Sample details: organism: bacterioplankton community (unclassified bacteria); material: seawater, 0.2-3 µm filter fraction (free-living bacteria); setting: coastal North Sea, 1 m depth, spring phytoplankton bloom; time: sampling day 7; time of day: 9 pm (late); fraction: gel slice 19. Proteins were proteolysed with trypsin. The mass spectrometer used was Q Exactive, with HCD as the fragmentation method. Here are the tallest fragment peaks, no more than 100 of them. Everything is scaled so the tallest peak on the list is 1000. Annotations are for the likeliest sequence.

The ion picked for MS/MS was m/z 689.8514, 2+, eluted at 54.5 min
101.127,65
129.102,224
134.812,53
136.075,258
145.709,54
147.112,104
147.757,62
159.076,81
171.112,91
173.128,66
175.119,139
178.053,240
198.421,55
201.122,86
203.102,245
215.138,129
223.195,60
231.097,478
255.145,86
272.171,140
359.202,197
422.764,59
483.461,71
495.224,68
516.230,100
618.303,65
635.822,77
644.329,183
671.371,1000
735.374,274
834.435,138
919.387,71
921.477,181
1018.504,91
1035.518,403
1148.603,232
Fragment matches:
ion	m/z
y1	175.12
y2	272.17
y3	359.20
y6	735.37
y8	921.48
y9	1035.52
y10	1148.60
b2	231.10
b6	644.33
y2-NH3	255.15
a2	203.10
imm Y	136.08
Likeliest peptide: TEINSVNYVSPR, near certain
Precursor mass error: -0.4 ppm; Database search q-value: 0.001; Observed mass: 1377.688 Da; Specificity: one end was not made by the enzyme; Residues the ladder does not order: T1-E2, S5-V6, N7-V9